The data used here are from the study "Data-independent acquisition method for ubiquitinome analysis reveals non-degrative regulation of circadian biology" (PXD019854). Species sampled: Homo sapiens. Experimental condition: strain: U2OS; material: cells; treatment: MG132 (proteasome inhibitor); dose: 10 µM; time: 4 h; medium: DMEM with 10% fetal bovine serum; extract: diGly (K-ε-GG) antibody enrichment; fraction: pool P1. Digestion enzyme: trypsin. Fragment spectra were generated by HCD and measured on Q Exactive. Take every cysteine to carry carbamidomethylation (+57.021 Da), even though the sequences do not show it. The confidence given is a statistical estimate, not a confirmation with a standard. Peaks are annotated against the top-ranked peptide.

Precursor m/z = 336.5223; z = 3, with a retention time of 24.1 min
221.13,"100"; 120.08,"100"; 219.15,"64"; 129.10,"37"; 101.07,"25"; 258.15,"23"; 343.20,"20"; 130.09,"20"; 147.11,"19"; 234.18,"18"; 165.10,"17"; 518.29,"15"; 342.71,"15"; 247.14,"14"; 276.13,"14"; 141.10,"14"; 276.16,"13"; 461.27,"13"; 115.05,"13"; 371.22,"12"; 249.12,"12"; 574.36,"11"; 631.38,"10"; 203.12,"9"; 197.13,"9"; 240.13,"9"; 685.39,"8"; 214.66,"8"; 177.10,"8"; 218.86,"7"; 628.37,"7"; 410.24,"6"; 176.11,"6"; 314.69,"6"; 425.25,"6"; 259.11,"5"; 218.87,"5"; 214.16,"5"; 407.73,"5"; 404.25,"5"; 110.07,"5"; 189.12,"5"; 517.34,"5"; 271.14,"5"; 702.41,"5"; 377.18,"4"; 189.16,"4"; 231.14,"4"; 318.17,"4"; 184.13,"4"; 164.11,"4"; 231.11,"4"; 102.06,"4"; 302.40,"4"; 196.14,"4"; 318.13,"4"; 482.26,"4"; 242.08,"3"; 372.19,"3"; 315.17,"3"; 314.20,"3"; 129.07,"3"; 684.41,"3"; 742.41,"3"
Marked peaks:
101.07 Imm-Q
120.08 Imm-F
129.10 y1-H2O
130.09 y1-NH3
147.11 y1
221.13 a2
231.11 b2-H2O
231.14 y4++
249.12 b2
315.17 internal-LSN
342.71 y6-H2O++
343.20 y6-NH3++
371.22 y7-H2O++
461.27 y4
574.36 y5
684.41 y6-H2O
685.39 y6-NH3
702.41 y6
742.41 y7-NH3
Suggested sequence: TFGQLSNLK
Confidence: 98%
Mods: none; Mass error: +0.3 ppm; Matched intensity: 51%; Bonds covered: 5 of 8; Protein match: PR domain zinc finger protein 1 (PRDM1, O75626); Species: Homo sapiens; Neutral mass: 1006.545 Da